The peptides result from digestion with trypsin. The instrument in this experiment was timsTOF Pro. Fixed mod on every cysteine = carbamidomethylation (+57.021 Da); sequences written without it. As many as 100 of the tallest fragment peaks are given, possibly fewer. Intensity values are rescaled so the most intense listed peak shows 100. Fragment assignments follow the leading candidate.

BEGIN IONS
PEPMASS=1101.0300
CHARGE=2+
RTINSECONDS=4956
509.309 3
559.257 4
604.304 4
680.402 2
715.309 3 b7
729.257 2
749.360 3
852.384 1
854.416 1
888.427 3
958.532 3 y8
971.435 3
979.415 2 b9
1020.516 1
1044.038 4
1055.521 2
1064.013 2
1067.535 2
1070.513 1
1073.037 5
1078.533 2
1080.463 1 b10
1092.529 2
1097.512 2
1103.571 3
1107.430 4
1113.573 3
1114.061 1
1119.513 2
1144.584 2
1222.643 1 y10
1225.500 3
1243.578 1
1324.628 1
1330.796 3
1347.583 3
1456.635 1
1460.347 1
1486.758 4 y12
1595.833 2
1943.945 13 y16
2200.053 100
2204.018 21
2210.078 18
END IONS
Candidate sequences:
1. AADPSCLTYTYLSHFDIVK: 0.90
Mods: only the fixed ones; Monoisotopic mass: 2200.0511 Da; Mass error: -2.5 ppm; Cleavages seen: 5 of 18; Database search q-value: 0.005; Precursor neutral mass: 2200.045 Da